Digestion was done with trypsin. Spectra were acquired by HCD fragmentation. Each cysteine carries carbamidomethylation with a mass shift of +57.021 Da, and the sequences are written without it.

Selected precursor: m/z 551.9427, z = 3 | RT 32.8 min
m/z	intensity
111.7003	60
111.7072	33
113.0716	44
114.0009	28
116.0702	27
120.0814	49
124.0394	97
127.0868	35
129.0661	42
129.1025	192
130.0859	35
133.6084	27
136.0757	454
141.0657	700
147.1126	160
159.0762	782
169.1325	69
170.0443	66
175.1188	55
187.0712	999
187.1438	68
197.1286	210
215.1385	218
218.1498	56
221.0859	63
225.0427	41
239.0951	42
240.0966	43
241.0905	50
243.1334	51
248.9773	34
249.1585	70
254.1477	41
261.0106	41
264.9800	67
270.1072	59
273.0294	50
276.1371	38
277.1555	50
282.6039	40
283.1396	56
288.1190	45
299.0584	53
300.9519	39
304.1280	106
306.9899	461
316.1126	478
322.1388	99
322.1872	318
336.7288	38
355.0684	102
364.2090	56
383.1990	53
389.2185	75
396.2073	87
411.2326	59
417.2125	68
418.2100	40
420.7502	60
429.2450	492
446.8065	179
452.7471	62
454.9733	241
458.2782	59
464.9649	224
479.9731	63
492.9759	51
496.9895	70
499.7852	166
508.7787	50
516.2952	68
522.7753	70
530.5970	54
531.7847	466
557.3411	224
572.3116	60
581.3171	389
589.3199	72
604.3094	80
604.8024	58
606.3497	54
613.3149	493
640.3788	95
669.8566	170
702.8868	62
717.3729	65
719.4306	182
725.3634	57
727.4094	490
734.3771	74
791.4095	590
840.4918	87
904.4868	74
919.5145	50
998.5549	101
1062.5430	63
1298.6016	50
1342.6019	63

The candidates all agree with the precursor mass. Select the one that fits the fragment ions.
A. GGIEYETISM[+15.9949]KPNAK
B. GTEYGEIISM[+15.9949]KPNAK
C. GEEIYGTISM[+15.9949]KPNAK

C: GEEIYGTISM[+15.9949]KPNAK.

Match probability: 99%
Peak annotations: 129.1025: y1-H2O, 130.0859: y1-NH3, 136.0757: imm. Y, 147.1126: y1, 159.0762: a2, 187.0712: b2, 187.1438: int. TI-CO, 197.1286: int. TI-H2O, 215.1385: int. TI, 218.1498: y2, 243.1334: int. EI, 249.1585: int. IY-CO, 276.1371: int. M[+15.9949]K, 277.1555: int. IY, 283.1396: int. PNA, 288.1190: a3, 304.1280: int. YGT-H2O, 316.1126: b3, 322.1388: int. YGT, 364.2090: y7-CH4SO^2+, 396.2073: y7^2+, 411.2326: y4-H2O, 420.7502: y8-CH4SO^2+, 429.2450: y4, 452.7471: y8^2+, 499.7852: y10-CH4SO^2+, 522.7753: y10-H2O^2+, 531.7847: y10^2+, 557.3411: y5, 581.3171: y11-CH4SO^2+, 604.3094: y11-H2O^2+, 604.8024: y11-NH3^2+, 613.3149: y11^2+, 640.3788: y6-CH4SO, 669.8566: y12^2+, 727.4094: y7-CH4SO, 734.3771: y13^2+, 791.4095: y7, 840.4918: y8-CH4SO, 904.4868: y8, 998.5549: y10-CH4SO